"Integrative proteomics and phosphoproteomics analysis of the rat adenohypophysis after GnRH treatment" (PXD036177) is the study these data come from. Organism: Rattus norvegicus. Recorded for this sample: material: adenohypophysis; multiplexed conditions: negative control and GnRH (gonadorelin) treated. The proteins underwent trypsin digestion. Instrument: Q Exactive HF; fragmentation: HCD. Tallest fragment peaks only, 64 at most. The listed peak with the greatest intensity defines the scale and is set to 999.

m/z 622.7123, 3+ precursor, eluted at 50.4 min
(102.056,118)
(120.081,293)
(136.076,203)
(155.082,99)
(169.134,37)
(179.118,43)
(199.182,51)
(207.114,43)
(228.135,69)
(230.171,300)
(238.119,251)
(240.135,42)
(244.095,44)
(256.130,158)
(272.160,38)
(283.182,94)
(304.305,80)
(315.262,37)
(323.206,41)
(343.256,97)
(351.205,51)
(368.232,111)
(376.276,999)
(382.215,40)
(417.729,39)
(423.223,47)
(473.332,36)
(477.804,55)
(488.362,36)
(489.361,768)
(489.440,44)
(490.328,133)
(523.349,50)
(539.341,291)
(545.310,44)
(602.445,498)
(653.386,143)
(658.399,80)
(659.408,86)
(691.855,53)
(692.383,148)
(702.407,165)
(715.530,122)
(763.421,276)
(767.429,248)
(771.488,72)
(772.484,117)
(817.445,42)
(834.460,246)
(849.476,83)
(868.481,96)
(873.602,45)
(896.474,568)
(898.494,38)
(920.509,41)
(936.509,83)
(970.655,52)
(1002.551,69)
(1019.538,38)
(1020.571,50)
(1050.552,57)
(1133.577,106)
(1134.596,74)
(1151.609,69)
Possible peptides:
* (+229.16)-LFYNEPGTLLIK(+229.16) [near certain, 99%]
Chemical formula: C84[13C]8H146N16[15N]2O22 | Monoisotopic mass: 1865.1068 Da | Mass error: +4.4 ppm | Intensity explained: 64% | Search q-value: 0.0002 | From protein: NADH-cytochrome b5 reductase 2 (Cyb5r2, Q6AY12) | Location: 124-135 | Organism: Rattus norvegicus | Neutral mass: 1865.115 Da
Labelled peaks: y1 (376.276) | y2 (489.361) | b5 (896.474) | y3 (602.445) | intact tag (230.171) | imm(F) (120.081) | int PGT-H2O (238.119) | b4 (767.429) | imm(Y) (136.076) | int PGT (256.130) | b3 (653.386) | b2 (490.328) | y4 (715.530) | imm(E) (102.056) | b8-H2O (1133.577) | int PG (155.082) | b1 (343.256) | a5 (868.481) | b8 (1151.609) | b7 (1050.552) | y7 (970.655) | y6 (873.602) | int NE (244.095) | int GTL (272.160) | a1 (315.262)